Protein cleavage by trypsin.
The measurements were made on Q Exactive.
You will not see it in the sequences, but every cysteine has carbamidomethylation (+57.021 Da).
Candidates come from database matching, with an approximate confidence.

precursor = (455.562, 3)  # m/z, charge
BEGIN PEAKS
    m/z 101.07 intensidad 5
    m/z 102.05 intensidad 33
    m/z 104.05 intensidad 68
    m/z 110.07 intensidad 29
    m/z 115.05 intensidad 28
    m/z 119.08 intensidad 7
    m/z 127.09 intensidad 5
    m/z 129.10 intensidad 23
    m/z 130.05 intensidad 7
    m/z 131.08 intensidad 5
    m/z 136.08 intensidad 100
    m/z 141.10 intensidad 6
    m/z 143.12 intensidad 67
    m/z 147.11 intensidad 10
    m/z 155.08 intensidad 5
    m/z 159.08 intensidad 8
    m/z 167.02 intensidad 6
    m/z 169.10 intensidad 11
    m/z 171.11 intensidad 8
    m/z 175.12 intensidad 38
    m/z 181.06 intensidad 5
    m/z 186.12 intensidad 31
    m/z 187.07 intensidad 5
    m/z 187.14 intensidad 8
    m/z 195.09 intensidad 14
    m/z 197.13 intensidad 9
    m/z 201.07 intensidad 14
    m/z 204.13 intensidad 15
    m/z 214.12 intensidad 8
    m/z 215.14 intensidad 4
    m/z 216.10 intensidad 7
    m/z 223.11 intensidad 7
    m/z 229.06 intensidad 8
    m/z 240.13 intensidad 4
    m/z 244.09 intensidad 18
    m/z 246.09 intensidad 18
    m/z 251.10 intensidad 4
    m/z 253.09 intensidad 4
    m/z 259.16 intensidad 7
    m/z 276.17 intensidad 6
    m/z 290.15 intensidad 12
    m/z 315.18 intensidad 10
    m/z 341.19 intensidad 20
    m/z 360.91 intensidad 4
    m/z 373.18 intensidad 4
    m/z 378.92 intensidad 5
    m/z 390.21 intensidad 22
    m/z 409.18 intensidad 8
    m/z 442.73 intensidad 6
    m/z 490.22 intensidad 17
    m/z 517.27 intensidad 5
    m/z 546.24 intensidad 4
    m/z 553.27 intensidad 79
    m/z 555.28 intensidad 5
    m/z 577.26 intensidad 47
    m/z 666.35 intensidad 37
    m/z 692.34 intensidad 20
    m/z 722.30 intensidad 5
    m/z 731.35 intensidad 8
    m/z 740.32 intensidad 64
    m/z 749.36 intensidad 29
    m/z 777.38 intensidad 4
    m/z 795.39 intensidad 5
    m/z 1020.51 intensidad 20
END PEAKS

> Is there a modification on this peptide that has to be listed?
No, there is none to report.

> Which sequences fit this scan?
MNVGTIGHVDHGK
Confidence: 99%
Could also be: none in contention

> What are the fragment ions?
immonium M = 104.05, immonium H = 110.07, y1-H2O = 129.10, y1 = 147.11, y2-H2O = 186.12, y2 = 204.13, b2-NH3 = 229.06, b2 = 246.09, y3 = 341.19, int(GHVD) = 409.18, y5 = 555.28, y6 = 692.34, y7-H2O = 731.35, y7 = 749.36, y10 = 1020.51